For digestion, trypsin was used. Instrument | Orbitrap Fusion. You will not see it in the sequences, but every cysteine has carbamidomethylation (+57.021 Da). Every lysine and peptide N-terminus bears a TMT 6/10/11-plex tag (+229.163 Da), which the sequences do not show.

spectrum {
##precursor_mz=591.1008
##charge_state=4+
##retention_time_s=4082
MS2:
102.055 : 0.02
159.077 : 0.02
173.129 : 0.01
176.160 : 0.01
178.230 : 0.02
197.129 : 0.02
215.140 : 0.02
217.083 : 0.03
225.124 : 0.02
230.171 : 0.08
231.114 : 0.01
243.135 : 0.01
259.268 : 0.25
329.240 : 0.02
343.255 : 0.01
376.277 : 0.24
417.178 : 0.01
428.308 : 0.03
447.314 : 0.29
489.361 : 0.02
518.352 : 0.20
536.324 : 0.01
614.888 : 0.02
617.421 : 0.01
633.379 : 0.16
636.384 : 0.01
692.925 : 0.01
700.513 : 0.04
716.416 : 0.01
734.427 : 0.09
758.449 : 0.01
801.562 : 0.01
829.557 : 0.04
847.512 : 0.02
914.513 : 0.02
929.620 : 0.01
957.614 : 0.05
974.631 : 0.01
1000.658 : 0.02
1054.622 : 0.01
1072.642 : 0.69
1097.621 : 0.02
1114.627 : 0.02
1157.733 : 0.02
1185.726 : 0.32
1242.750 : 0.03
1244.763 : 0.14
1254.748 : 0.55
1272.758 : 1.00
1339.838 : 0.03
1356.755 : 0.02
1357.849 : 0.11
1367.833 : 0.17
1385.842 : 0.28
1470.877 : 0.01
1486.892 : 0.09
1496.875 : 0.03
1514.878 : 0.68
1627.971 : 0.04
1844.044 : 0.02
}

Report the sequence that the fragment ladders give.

For the precursor at m/z 591.1008 in charge state 4+, the neutral mass is 2360.374 Da.

Start at 19.018 (water plus a proton) and follow the y series from the C-terminus:
y1 376.277: +357.259 = K(+229.16)
y2 447.314: +71.037 = A
y3 518.352: +71.038 = A
y4 633.379: +115.027 = D
y5 734.427: +101.048 = T
y6 847.512: +113.085 = L/I
Subtract the last y ion from the whole peptide (MH+): 1513.87 = a gap (residues unknown)

Starting from a proton (1.007), the b series reads from the N-terminus:
b1 343.255: +342.248 = L/I with the terminal +229.16
b2 700.513: +357.258 = K(+229.16)
b3 829.557: +129.044 = E
b4 957.614: +128.057 = Q
b5 1072.642: +115.028 = D
b6 1185.726: +113.084 = L/I
b7 1272.758: +87.032 = S
b8 1385.842: +113.084 = L/I
b9 1514.878: +129.036 = E
b10 1627.971: +113.093 = L/I
b12 1844.044: +216.073 = a gap that fits D + T, or E + S (order open)
MH+ less water exceeds the last b ion by 499.33, corresponding to a gap (residues unknown)

Match: LKEQDLSIELTDAAK, calculated mass 2360.377 Da. These steps cannot tell L from I.

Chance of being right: 0.99
Annotated peaks: 102.055 -> E immonium; 197.129 -> LT-H2O internal; 215.140 -> LT internal; 217.083 -> TD internal; 225.124 -> IE-H2O internal; 230.171 -> intact tag; 243.135 -> IE internal; 343.255 -> b1; 376.277 -> y1; 447.314 -> y2; 518.352 -> y3; 633.379 -> y4; 700.513 -> b2; 716.416 -> y5-H2O; 734.427 -> y5; 801.562 -> a3; 829.557 -> b3; 847.512 -> y6; 929.620 -> a4; 957.614 -> b4; 1054.622 -> b5-H2O; 1072.642 -> b5; 1157.733 -> a6; 1185.726 -> b6; 1244.763 -> a7; 1254.748 -> b7-H2O; 1272.758 -> b7; 1357.849 -> a8; 1367.833 -> b8-H2O; 1385.842 -> b8; 1486.892 -> a9; 1496.875 -> b9-H2O; 1514.878 -> b9; 1627.971 -> b10; 1844.044 -> b12